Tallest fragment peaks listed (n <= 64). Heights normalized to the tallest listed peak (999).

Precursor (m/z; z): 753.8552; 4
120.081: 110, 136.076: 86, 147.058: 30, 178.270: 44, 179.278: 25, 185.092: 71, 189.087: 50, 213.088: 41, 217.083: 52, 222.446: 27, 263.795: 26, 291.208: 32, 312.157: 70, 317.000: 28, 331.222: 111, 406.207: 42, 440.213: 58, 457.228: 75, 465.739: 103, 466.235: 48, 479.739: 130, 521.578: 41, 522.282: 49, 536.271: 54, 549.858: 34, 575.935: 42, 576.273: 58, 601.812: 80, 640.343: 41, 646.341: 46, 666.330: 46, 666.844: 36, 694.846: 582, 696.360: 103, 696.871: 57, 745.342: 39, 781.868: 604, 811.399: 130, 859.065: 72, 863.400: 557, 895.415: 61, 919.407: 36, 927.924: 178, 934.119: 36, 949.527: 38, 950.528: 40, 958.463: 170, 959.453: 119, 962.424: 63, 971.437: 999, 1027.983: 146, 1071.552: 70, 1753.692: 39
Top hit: DPVQKNEFISEYC[+71.0371]GEIISQDEADRR
Certainty: 90%
PTMs: propionamide on C13 | Monoisotopic mass: 3011.3931 Da | Error: -0.5 ppm | Share of listed intensity explained: 80% | Backbone bonds with an ion: 13 of 24 | From protein: Histone-lysine N-methyltransferase EZH2 (EZH2, Q15910) | Taxon: Homo sapiens | Order not shown by the fragments: D1-P2, K5-E7, I16-D23
Peak assignments: 331.222 y2, 601.812 y10++, 666.330 y11++, 694.846 y12++, 781.868 y13++, 521.578 y13+++, 863.400 y14++, 575.935 y14+++, 927.924 y15++, 971.437 y16++, 1027.983 y17++, 934.119 y23+++, 213.088 b2, 312.157 b3, 440.213 b4, 811.399 b7, 406.207 b7++, 958.463 b8, 479.739 b8++, 1071.552 b9, 536.271 b9++, 919.407 y15-NH3++, 962.424 y16-H2O++, 185.092 a2, 189.087 int. SE-CO, 217.083 int. SE, 120.081 immonium F, 136.076 immonium Y, 576.273 y14+++ iso1

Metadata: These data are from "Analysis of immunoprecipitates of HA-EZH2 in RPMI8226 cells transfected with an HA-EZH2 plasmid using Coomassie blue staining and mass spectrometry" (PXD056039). Species: Homo sapiens. Sample conditions: strain: RPMI8226; material: myeloma cell line immunoprecipitate; genotype: transfected with HA-EZH2 plasmid; treatment: anti-HA immunoprecipitation (bait HA-EZH2); extract: anti-HA immunoprecipitate, SDS-PAGE gel band, trypsin digest. Proteins were cut into peptides with trypsin. How were the spectra acquired? On LTQ Orbitrap, using HCD.